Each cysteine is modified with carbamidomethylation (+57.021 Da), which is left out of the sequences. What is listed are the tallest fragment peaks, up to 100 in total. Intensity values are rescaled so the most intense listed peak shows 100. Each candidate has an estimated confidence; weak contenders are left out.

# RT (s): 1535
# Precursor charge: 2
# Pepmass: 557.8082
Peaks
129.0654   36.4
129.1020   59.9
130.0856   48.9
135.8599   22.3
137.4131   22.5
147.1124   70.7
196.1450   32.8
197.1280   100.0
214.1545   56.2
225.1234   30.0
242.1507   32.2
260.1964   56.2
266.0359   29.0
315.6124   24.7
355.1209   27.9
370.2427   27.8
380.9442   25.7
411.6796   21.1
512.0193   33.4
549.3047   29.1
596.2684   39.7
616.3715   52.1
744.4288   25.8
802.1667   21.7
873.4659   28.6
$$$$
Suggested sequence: QLEQDIQLK [99%]
Theoretical neutral mass: 1113.6030 Da; Precursor error: -1.0 ppm; Matched intensity: 58%; Bond coverage: 5 of 8; Order not fixed by the main ion series: Q1-L2, D5-Q7
Peak annotations: 129.10 [y1-H2O]; 130.09 [y1-NH3]; 147.11 [y1]; 214.15 [a2]; 225.12 [b2-NH3]; 242.15 [b2]; 260.20 [y2]; 370.24 [y3-H2O]; 549.30 [p-NH3++]; 596.27 [b5-H2O]; 616.37 [y5]; 744.43 [y6]; 873.47 [y7]

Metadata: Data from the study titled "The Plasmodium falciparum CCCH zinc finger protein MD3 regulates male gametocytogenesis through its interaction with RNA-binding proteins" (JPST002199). Recorded for this sample: organism: Plasmodium falciparum. The digesting enzyme was trypsin. Fragmentation was carried out by HCD.